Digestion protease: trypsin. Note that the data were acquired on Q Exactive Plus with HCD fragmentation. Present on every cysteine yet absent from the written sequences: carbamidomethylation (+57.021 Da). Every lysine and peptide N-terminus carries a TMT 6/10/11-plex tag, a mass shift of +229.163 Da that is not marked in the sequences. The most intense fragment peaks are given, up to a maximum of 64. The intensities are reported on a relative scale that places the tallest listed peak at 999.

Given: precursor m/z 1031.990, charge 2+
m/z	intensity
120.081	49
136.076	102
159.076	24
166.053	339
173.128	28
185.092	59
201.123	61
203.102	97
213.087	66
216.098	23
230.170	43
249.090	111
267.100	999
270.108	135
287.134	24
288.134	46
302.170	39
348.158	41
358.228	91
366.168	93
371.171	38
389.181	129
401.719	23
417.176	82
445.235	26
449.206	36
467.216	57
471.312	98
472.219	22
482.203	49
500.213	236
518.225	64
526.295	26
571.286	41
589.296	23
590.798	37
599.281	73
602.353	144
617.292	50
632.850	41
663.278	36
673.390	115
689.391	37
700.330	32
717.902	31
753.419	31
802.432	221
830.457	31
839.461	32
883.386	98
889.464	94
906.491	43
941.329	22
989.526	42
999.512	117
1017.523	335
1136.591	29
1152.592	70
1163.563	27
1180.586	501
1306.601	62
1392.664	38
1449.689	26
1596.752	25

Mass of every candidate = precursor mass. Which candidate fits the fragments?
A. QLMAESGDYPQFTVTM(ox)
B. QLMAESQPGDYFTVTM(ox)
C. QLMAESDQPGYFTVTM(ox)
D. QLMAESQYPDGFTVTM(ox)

Option D. The b and y ions that match come to 12 for A, 13 for B, 12 for C and 16 for D.

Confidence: 0.99
Fragment matches: y1 +M(ox) = 166.053, y2 +T = 267.100, y3 +V = 366.168, y4 +T = 467.216, y8 = 883.386, b1 +Q = 358.228, b2 +L = 471.312, b3 +M = 602.353, b4 +A = 673.390, b5 +E = 802.432, b6 +S = 889.464, b7 +Q = 1017.523, b8 +Y = 1180.586, b10 +PD = 1392.664, b11 +G = 1449.689, b12 +F = 1596.752, y2-CH4SO = 203.102, y2-H2O = 249.090, y3-CH4SO = 302.170, y3-H2O = 348.158, y4-H2O = 449.206, b7-H2O = 999.512, b8-NH3 = 1163.563, a7 = 989.526, a8 = 1152.592, internal TV-CO = 173.128, internal PD-CO = 185.092, internal TV = 201.123, internal PD = 213.087, internal SQ = 216.098, internal PDG = 270.108, internal QYP = 389.181, internal PDGF = 417.176, internal PDGFT = 518.225, internal PDGFTV = 617.292, imm F = 120.081, imm Y = 136.076, tag ion = 230.170